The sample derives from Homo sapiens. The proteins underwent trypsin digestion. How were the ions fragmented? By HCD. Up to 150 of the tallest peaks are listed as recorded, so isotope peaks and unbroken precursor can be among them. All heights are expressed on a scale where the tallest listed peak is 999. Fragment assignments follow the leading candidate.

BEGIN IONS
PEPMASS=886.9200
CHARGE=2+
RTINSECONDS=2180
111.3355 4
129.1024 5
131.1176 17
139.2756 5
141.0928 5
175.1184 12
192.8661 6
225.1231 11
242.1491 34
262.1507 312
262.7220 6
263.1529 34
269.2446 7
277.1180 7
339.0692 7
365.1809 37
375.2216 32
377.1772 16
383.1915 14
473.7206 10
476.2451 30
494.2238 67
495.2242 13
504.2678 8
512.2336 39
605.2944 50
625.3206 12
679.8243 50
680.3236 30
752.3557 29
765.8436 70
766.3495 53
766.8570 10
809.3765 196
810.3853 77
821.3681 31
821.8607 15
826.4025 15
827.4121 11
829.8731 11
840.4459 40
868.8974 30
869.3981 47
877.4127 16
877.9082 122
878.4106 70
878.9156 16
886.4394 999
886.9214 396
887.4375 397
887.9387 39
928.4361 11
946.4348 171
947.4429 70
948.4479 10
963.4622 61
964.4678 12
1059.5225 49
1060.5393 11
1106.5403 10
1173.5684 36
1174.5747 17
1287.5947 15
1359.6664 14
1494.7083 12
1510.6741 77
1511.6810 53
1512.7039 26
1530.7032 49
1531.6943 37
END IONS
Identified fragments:
175.1184	y1
225.1231	b2-NH3
242.1491	b2
262.1507	y2
263.1529	y2+i
277.1180	int(FE)
377.1772	y3
473.7206	y8(2+)
476.2451	y4
679.8243	y12(2+)
680.3236	y12(2+)+i
752.3557	y6
765.8436	y14(2+)
766.3495	y14(2+)+i
766.8570	y14(2+)+2i
809.3765	y7
810.3853	y7+i
821.3681	y15-NH3(2+)
826.4025	b8
827.4121	b8+i
829.8731	y15(2+)
877.4127	prec-H2O(2+)
877.9082	prec-NH3(2+)
878.4106	prec-NH3(2+)+i
878.9156	prec-NH3(2+)+2i
946.4348	y8
947.4429	y8+i
948.4479	y8+2i
963.4622	b9
964.4678	b9+i
1059.5225	y9
1173.5684	y10
1174.5747	y10+i
1287.5947	y11
Peptide: LQGDANNLHGFEVDSR at M+1 (highly likely, 90%)
PTMs: none | Monoisotopic mass: 1770.8285 Da | Intensity explained: 40% | Backbone bonds with an ion: 13 of 15 | Source protein: DNA-directed RNA polymerases I, II, and III subunit RPABC3 (POLR2H, P52434) | Precursor neutral mass: 1771.825 Da (M+1 peak) | Residues whose order the peaks leave open: G3-D4, F11-E12